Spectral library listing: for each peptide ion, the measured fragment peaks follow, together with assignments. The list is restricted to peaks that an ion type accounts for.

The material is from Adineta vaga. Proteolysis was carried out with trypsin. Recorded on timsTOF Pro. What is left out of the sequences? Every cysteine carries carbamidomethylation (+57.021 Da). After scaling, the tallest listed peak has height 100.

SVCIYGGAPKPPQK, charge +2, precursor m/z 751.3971
246.129	8	internal-CI-CO
274.120	8	internal-CI
347.140	62	b3
372.221	6	y3
460.226	28	b4
469.278	91	y4
521.788	9	y10^2+
595.291	10	a5
605.283	6	b5-H2O
623.283	8	b5
658.352	32	y12^2+
680.305	6	b6
694.428	63	y6
737.332	10	b7
765.461	7	y7
808.372	14	b8
822.482	36	y8
879.505	100	y9
1042.569	91	y10
1155.647	13	y11
1315.690	7	y12
How sure: near certain

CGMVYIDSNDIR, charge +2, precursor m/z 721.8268
218.062	13	b2
288.202	9	y2
349.100	70	b3
420.175	20	a4
448.169	29	b4
583.240	14	a5
604.304	24	y5
611.229	13	b5
719.330	62	y6
832.415	69	y7
995.481	100	y8
1094.548	39	y9
How sure: near certain

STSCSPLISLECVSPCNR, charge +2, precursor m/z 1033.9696
436.144	13	b4
505.170	15	b5-H2O
546.247	85	y4
620.238	10	b6
633.279	100	y5
732.347	17	y6
733.318	27	b7
772.881	29	y13^2+
818.406	14	a8
828.380	20	b8-H2O
846.400	79	b8
892.386	13	y7
896.413	10	y15^2+
915.426	12	b9-H2O
933.433	12	b9
939.939	9	y16^2+
1021.425	38	y8
1024.965	23	parent-H2O^2+
1025.469	49	parent-NH3^2+
1028.506	12	b10-H2O
1134.518	21	y9
1175.562	13	b11
1221.537	55	y10
How sure: near certain